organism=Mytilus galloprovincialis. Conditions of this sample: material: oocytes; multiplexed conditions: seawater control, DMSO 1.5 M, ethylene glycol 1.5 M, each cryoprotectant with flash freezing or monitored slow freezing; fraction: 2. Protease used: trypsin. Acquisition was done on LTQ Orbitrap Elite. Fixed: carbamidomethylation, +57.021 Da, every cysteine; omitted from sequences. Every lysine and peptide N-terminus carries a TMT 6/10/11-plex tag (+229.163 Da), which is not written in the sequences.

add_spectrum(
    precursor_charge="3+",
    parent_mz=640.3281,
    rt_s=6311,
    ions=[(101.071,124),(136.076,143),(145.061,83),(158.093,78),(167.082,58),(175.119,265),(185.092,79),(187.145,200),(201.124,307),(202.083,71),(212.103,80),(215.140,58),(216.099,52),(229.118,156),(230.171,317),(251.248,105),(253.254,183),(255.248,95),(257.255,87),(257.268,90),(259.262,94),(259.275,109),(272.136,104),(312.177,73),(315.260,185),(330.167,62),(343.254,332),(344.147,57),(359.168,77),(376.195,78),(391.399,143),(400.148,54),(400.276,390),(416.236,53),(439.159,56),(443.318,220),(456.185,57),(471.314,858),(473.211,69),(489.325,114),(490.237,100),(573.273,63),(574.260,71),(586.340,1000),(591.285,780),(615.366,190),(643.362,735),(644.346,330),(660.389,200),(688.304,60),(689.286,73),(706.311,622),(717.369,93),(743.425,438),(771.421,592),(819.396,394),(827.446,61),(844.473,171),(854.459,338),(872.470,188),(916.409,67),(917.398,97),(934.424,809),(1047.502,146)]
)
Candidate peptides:
* IGAN[+0.9840]GQTIDIDTNSNR (prob. 99%)
Monoisotopic mass: 1917.9595 Da
Mass error: +1.6 ppm
Share of listed intensity explained: 82%
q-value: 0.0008
Species: Mytilus galloprovincialis
Measured neutral mass: 1917.962 Da
Peak labels: 101.07 Q immonium, 158.09 y1-17, 175.12 y1, 187.15 TI-28 internal, 201.12 ID-28 internal, 202.08 NS internal, 215.14 TI internal, 216.10 TN internal, 229.12 ID internal, 230.17 intact tag, 272.14 y2-17, 315.26 a1, 330.17 TID internal, 343.25 b1, 344.15 DID internal, 359.17 y3-17, 376.20 y3, 400.28 b2, 443.32 a3, 471.31 b3, 473.21 y4-17, 490.24 y4, 573.27 y5-18, 574.26 y5-17, 586.34 b4, 591.29 y5, 615.37 a5, 643.36 b5, 688.30 y6-18, 689.29 y6-17, 706.31 y6, 743.43 a6, 771.42 b6, 819.40 y7, 844.47 a7, 854.46 b7-18, 872.47 b7, 916.41 y8-18, 917.40 y8-17, 934.42 y8, 1047.50 y9